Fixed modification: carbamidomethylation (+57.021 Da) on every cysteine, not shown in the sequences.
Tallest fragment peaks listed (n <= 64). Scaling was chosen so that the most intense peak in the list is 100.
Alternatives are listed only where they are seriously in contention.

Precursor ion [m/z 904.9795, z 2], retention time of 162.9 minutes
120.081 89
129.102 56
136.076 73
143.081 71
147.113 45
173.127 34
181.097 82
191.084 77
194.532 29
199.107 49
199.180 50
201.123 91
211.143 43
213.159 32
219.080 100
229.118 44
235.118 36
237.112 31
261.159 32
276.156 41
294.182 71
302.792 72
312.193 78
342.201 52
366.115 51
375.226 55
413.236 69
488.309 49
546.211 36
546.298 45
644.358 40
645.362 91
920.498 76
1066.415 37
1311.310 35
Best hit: SMM[+15.9949]PTLLVGDFILVEK, 0.85
PTMs: oxidation on M3 | Theoretical neutral mass: 1807.9464 Da | Explained intensity: 41% | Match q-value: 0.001 | Precursor neutral mass: 1807.944 Da | Order taken from the database: S1-M2, P4-I12
Labelled peaks:
ion	m/z
immonium F	120.081
y1-18	129.102
y1	147.113
a2	191.084
b2	219.080
y2	276.156
internal PTL-18	294.182
internal PTL	312.193
internal LVE	342.201
b3	366.115
y3	375.226
y4	488.309
b5-18	546.211

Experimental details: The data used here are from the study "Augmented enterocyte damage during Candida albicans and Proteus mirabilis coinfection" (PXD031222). Organisms in this study: Candida albicans and Proteus mirabilis HI4320. Experimental condition: strain: HI4320; medium: KBM cell culture medium; treatment: none (unconditioned medium); time: 5 h. The enzyme used for digestion was trypsin. Mass spectrometer: Q Exactive HF.